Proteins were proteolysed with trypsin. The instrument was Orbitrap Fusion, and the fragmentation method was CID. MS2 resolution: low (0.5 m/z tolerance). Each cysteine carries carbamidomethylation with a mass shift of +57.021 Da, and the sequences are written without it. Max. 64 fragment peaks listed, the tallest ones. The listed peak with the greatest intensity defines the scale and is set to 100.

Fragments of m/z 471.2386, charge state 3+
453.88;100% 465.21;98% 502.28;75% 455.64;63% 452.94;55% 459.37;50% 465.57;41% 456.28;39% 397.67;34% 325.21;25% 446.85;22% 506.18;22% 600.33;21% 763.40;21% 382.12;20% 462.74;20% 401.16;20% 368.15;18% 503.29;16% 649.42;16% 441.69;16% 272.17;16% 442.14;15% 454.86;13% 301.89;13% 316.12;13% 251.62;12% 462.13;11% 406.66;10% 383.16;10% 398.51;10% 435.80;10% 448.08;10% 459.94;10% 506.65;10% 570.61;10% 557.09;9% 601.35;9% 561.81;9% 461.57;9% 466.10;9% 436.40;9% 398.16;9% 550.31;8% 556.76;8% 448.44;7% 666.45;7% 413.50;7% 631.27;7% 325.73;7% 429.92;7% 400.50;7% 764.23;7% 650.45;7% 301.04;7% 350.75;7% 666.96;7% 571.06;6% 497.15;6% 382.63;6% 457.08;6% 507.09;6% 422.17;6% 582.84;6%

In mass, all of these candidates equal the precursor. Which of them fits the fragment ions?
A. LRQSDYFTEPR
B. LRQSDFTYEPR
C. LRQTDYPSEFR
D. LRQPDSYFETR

Chosen: A (LRQSDYFTEPR).

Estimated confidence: 0.99
Fragment matches:
465.21 → p-H2O 3+
502.28 → y4
455.64 → b7 2+
325.21 → y5 2+
446.85 → b7-H2O 2+
506.18 → b8 2+
600.33 → b5
763.40 → b6
382.12 → b6 2+
401.16 → y3
503.29 → y4 iso1
649.42 → y5
272.17 → y2
251.62 → y4 2+
406.66 → y6 2+
601.35 → b5 iso1
561.81 → b9-H2O 2+
764.23 → b6 iso1
650.45 → y5 iso1